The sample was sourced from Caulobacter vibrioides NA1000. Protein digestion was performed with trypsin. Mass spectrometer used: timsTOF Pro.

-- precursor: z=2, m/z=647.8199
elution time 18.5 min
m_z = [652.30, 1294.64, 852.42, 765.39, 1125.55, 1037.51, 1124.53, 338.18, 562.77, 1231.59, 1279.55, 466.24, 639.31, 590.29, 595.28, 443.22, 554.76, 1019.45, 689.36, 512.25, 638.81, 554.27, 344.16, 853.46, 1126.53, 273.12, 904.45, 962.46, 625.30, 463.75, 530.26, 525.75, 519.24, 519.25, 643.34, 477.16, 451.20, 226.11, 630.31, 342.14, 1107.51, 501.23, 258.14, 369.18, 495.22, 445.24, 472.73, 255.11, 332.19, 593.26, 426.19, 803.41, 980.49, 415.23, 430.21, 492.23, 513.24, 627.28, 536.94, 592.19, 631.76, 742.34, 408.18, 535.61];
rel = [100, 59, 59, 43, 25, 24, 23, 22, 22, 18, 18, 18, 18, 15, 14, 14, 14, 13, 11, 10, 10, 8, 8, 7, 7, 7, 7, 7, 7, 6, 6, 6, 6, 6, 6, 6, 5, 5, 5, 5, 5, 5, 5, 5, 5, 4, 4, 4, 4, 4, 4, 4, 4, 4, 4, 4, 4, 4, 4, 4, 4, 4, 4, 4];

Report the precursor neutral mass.
Take the m/z, subtract 1.00728, multiply what remains by 2, and you get 1293.625 Da.

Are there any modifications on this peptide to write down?
No.

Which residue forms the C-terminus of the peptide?
Arginine, R.

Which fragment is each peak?
338.18 = y2, 415.23 = a5, 426.19 = b5-NH3, 443.22 = b5, 466.24 = y3, 512.25 = b6-H2O, 513.24 = b6-NH3, 519.25 = y9^2, 530.26 = b6, 554.27 = y10-NH3^2, 562.77 = y10^2, 595.28 = y4, 638.81 = p-H2O^2, 639.31 = p-NH3^2, 643.34 = b7, 652.30 = y5, 765.39 = y6, 852.42 = y7, 962.46 = y8-H2O, 980.49 = y8, 1037.51 = y9, 1107.51 = y10-NH3, 1124.53 = y10, 1294.64 = p

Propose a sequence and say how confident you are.
AVSGQSIGEQYR
Assignment confidence: almost certain

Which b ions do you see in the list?
b5, b6 and b7.

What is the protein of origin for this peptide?
Dihydroxy-acid dehydratase (CA606_06105, A0A290MWG7), residues 351 to 362.